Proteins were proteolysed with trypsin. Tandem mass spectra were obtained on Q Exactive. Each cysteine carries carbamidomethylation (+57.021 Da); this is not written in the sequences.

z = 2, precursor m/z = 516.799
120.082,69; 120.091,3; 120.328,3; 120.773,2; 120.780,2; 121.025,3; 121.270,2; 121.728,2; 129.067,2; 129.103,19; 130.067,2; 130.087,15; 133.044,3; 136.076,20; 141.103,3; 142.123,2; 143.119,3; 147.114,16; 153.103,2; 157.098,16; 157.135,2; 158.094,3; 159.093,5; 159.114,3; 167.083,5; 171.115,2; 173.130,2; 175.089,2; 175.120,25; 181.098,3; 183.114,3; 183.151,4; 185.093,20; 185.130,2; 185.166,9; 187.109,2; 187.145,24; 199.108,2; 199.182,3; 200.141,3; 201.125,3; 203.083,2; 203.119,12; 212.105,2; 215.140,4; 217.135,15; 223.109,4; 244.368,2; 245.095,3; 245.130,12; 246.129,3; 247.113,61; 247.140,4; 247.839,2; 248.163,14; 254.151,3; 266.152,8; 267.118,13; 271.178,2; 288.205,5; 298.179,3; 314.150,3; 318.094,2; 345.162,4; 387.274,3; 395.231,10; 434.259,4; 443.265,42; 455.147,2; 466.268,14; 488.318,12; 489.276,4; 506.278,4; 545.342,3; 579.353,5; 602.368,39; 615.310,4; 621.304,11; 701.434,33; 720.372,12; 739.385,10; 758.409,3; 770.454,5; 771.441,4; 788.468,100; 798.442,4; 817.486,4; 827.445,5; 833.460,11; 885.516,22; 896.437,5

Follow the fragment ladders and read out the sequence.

The precursor's neutral mass is 1031.583 Da, given m/z 516.799 and charge 2+.

y series, C-terminal residue first, counted from water plus a proton (19.018):
y1 175.120: +156.102 = R
y2 288.205: +113.085 = L/I
y3 387.274: +99.069 = V
y4 488.318: +101.044 = T
y5 602.368: +114.050 = N
y6 701.434: +99.066 = V
y7 788.468: +87.034 = S
y8 885.516: +97.048 = P
Gap between the last y ion and the whole peptide (MH+): 147.07 = F

Matched to FPSVNTVLR, 1031.576 Da calc. These steps cannot tell L from I.

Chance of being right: 0.99
Peak assignments:
- 175.120: y1
- 288.205: y2
- 387.274: y3
- 488.318: y4
- 602.368: y5
- 701.434: y6
- 788.468: y7
- 885.516: y8
- 443.265: y8++
- 245.130: b2
- 158.094: y1-NH3
- 271.178: y2-NH3
- 770.454: y7-H2O
- 771.441: y7-NH3
- 434.259: y8-H2O++
- 314.150: b3-H2O
- 217.135: a2
- 157.098: PS-CO internal
- 159.114: SV-CO internal
- 167.083: PS-H2O internal
- 173.130: TV-CO internal
- 183.114: TV-H2O internal
- 185.093: PS internal
- 187.109: SV internal
- 201.125: TV internal
- 120.082: F immonium